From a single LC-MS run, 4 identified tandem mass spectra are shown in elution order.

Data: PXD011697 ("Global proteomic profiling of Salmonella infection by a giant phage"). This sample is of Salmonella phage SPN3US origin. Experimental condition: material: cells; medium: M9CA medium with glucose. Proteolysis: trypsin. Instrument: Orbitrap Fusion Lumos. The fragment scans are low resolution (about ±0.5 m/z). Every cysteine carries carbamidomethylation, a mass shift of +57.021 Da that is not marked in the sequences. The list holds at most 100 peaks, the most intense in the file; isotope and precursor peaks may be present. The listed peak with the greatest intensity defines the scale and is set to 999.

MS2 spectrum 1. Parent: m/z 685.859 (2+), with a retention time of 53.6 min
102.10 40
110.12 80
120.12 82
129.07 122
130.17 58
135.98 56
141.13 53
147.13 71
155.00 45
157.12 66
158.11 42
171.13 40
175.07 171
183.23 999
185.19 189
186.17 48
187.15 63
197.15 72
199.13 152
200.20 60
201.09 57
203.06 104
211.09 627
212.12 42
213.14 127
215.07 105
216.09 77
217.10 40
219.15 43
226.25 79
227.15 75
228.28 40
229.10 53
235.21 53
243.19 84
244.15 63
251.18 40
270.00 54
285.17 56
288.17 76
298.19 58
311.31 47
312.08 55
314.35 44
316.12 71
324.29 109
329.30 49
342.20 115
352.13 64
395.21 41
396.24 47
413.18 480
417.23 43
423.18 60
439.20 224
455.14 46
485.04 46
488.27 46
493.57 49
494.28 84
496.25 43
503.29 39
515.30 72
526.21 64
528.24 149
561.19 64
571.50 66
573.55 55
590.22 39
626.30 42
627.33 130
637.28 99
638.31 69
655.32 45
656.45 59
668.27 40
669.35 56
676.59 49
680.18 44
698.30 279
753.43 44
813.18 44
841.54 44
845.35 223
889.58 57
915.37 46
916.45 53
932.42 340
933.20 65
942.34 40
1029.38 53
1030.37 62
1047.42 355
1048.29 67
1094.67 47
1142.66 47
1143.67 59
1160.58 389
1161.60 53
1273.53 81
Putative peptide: PLLDSFAVDHTR 0.99
Chemical formula: C61H95N17O19
Share of listed intensity explained: 55%
Bonds covered: 10 of 11
Peaks accounted for: immonium H at 110.12; immonium F at 120.12; y1-18 at 157.12; y1 at 175.07; a2 at 183.23; b2 at 211.09; b3 at 324.29; y3-18 at 395.21; y3-17 at 396.24; y3 at 413.18; y7(2+) at 423.18; b4 at 439.20; b5 at 526.21; y4 at 528.24; y5 at 627.33; y11(2+) at 637.28; b6-18 at 655.32; y6 at 698.30; y7 at 845.35; y8-17 at 915.37; y8 at 932.42; y9-18 at 1029.38; y9-17 at 1030.37; y9 at 1047.42; y9 isotope at 1048.29; y10 at 1160.58; y10 isotope at 1161.60; y11 at 1273.53

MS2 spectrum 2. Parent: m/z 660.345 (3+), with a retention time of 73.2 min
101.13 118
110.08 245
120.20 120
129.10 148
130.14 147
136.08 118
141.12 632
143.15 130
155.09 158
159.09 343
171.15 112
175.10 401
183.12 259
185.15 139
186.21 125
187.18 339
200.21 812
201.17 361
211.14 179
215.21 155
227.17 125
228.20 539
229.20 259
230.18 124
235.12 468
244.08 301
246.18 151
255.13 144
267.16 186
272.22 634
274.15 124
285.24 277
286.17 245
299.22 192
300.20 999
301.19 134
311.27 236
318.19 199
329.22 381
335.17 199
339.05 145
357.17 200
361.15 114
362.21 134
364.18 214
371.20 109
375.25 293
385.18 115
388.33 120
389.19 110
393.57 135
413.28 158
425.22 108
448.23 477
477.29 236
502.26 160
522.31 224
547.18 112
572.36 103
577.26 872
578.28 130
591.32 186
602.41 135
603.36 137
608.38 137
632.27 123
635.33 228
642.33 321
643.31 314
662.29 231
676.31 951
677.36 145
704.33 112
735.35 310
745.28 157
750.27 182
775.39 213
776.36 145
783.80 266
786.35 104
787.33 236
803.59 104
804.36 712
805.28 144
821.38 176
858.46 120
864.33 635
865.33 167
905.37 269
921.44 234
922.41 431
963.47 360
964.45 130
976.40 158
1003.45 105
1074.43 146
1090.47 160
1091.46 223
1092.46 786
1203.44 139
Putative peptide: IWLPHELNATQVEICR 0.99
Chemical formula: C88H139N25O25S
Share of listed intensity explained: 33%
Bonds covered: 13 of 15
Protein: DNA-directed RNA polymerase (SPN3US_0034, G5DEC7)
Peaks accounted for: immonium H at 110.08; immonium W at 159.09; y1 at 175.10; a2 at 272.22; b2 at 300.20; y2 at 335.17; b3 at 413.28; y3 at 448.23; b8(2+) at 502.26; y4 at 577.26; y4 isotope at 578.28; y10(2+) at 602.41; y5 at 676.31; y5 isotope at 677.36; y12(2+) at 735.35; y13(2+) at 783.80; y6-18 at 786.35; y6-17 at 787.33; y6 at 804.36; y6 isotope at 805.28; y7 at 905.37; y8 at 976.40; b8 at 1003.45; y9 at 1090.47

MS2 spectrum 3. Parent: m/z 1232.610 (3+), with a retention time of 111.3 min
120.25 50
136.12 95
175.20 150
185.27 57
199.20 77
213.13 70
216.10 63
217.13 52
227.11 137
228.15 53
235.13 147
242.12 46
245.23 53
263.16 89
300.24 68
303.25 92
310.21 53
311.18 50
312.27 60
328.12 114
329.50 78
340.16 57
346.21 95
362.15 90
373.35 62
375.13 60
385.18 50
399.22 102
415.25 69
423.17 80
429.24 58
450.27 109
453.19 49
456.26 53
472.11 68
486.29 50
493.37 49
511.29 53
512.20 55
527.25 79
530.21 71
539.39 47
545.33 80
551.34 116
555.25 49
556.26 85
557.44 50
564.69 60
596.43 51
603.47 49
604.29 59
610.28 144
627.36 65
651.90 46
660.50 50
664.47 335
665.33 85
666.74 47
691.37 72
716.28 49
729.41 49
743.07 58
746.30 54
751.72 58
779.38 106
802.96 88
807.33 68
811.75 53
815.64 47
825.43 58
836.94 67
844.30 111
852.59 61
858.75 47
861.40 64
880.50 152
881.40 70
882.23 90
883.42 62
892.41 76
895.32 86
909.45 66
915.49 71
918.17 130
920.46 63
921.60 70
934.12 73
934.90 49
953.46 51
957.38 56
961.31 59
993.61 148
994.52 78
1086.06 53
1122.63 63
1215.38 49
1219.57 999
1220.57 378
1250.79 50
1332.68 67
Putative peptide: VYSELSQIAYHEDLDAIDETALPEITDLTFQR 0.99
Chemical formula: C164H251N39O58
Share of listed intensity explained: 42%
Bonds covered: 14 of 31
Protein: Putative DNA-directed RNA polymerase beta' subunit (SPN3US_0035, G5DEC8)
Peaks accounted for: immonium F at 120.25; immonium Y at 136.12; y1 at 175.20; a2 at 235.13; b2 at 263.16; y2 at 303.25; y3 at 450.27; y4 at 551.34; y10(2+) at 610.28; y5 at 664.47; y5 isotope at 665.33; y6 at 779.38; y7 at 880.50; y7 isotope at 881.40; b16(2+) at 918.17; b8 at 920.46; y8 at 993.61; y8 isotope at 994.52; y9 at 1122.63; y10 at 1219.57; y10 isotope at 1220.57; y11 at 1332.68

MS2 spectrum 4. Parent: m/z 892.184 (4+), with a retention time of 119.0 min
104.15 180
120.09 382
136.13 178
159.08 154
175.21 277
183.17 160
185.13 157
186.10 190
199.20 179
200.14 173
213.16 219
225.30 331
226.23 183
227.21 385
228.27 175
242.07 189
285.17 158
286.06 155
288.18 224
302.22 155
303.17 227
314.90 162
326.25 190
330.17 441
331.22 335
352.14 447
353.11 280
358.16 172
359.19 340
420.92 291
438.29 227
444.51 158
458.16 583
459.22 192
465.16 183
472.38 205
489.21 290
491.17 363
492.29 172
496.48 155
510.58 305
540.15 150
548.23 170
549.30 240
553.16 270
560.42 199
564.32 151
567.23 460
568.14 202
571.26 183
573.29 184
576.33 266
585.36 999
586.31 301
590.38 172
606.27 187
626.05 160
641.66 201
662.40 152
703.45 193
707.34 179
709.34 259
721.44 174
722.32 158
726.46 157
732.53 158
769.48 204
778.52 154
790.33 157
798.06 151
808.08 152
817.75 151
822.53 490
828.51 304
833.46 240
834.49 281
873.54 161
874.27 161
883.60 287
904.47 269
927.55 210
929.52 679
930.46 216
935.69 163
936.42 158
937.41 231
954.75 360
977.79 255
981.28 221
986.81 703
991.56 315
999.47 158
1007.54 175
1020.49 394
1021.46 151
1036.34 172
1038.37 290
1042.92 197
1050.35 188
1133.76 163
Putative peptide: M[Oxidation]GFIEDVETIMAQIPEGHQTALFSATM[Oxidation]PEAIR 0.99
Chemical formula: C155H245N39O51S3
Share of listed intensity explained: 27%
Bonds covered: 14 of 31
Peaks accounted for: immonium M at 104.15; immonium F at 120.09; y1 at 175.21; y2 at 288.18; b3 at 352.14; y3 at 359.19; b4 at 465.16; y5 at 585.36; y5 isotope at 586.31; b6 at 709.34; b7-18 at 790.33; y7 at 833.46; y16(2+) at 873.54; y8 at 904.47; b8 at 937.41; y18(2+) at 986.81; y9 at 991.56; b9-18 at 1020.49; b9-18 isotope at 1021.46; b9 at 1038.37